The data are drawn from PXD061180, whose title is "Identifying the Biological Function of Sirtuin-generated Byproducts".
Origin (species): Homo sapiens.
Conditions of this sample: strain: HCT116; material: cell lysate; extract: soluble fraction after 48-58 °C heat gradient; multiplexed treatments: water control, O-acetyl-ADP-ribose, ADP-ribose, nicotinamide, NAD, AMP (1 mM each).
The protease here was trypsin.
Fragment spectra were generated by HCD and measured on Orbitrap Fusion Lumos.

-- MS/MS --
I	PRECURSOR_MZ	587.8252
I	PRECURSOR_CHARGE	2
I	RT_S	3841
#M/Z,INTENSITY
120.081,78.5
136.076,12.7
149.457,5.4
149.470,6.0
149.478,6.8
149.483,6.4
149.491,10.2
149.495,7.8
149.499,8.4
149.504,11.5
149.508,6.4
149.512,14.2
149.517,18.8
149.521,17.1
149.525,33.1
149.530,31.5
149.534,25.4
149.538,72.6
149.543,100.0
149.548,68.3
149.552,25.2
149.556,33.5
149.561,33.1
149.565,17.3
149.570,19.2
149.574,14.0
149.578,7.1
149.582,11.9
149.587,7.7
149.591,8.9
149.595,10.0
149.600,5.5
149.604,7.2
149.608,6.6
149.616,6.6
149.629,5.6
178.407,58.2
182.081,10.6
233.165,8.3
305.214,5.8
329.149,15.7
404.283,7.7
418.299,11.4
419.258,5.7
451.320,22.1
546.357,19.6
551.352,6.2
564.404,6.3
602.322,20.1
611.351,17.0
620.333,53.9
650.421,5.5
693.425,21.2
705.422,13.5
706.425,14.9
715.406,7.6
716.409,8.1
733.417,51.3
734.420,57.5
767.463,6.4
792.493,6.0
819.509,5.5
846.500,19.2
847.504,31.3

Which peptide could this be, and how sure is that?
1) (tmtpro)-NGGSILFY: 98%

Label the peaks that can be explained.
120.081 (imm F) | 136.076 (imm Y) | 182.081 (y1) | 305.214 (intact tag) | 329.149 (y2) | 419.258 (b1) | 602.322 (b4-H2O) | 620.333 (b4) | 705.422 (a5) | 715.406 (b5-H2O) | 733.417 (b5) | 846.500 (b6)

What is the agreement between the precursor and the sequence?
Calc. m/z 587.8250, error +0.3 ppm.

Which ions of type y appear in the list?
y1 and y2.

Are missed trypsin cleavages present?
No site was missed.

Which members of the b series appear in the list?
b1, b4, b5 and b6.